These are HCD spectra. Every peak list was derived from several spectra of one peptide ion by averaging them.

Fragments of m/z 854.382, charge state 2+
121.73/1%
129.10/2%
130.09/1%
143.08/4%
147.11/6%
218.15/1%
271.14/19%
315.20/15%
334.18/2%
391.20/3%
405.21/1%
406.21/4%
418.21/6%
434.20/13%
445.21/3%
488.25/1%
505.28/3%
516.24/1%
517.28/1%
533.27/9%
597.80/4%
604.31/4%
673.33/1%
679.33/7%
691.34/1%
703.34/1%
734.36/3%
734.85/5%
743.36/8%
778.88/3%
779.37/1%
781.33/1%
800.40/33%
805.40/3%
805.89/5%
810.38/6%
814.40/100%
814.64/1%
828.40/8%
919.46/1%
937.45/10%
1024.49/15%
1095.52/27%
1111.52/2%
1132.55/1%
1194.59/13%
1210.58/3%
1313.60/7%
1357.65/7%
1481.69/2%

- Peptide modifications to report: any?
  Modified: yes (phosphorylation on C13).

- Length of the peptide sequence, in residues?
  The peptide has 16 residues.

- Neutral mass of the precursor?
  Multiplying (m/z − 1.00728) by 2 gives a neutral mass of 1706.749 Da.

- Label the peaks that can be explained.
  147.11 y_1 +K, 218.15 y_2 +A, 315.20 y_3 +P, 143.08 b_2 +AA, 271.14 b_3 +Q, 434.20 b_4 +Y, 533.27 b_5 +V, 604.31 b_6 +A, 691.34 b_7 +S, 828.40 b_8 +H, 1111.52 b_11 +PGE, 1210.58 b_12 +V, 781.33 b_15²⁺ +C[Phospho]PA, 129.10 y_1-H2O, 130.09 y_1-NH3, 516.24 b_5-NH3, 673.33 b_7-H2O, 406.21 a_4, 505.28 a_5, 800.40 a_8, 805.40 precursor-H3PO4²⁺, 334.18 int. YVA, 391.20 int. QYV, 805.89 precursor-H3PO4²⁺ isotope

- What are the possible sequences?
  AAQYVASHPGEVC[Phospho]PAK (near certain, 99%)